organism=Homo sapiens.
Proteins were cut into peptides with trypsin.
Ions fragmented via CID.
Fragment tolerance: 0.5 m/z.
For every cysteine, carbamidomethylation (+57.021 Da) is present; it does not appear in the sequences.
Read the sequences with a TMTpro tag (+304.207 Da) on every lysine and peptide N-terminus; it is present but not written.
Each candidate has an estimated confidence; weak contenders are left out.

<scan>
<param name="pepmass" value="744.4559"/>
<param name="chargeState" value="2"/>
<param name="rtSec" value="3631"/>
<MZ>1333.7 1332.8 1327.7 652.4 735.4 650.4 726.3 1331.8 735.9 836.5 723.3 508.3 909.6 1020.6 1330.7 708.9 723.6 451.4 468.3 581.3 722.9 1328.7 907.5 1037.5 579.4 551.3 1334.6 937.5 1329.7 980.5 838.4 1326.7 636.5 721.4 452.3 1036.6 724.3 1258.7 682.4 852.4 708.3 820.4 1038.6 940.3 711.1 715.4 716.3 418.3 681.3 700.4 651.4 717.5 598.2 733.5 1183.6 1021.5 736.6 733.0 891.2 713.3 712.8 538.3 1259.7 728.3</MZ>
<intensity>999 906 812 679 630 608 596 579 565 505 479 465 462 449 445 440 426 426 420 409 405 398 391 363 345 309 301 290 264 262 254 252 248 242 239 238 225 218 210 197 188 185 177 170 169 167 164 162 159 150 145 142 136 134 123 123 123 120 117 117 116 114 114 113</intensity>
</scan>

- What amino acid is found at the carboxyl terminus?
  Lysine, i.e. K.

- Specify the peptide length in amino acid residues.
  Residues: 9.

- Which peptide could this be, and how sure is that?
  YLASVAAGK 0.99

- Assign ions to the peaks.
  451.4 -> y(1), 508.3 -> y(2), 579.4 -> y(3), 650.4 -> y(4), 836.5 -> y(6), 907.5 -> y(7), 1020.6 -> y(8), 468.3 -> b(1), 581.3 -> b(2), 652.4 -> b(3), 838.4 -> b(5), 909.6 -> b(6), 980.5 -> b(7), 1037.5 -> b(8), 721.4 -> b(4)-18, 820.4 -> b(5)-18, 735.4 -> precursor-18^2+, 651.4 -> y(4) isotope, 1021.5 -> y(8) isotope, 1038.6 -> b(8) isotope

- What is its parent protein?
  DNA topoisomerase 2-binding protein 1 (TOPBP1, Q92547), residues 1318 to 1326.

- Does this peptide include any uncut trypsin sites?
  Missed sites: 0.

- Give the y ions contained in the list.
  y1, y2, y3, y4, y6, y7 and y8.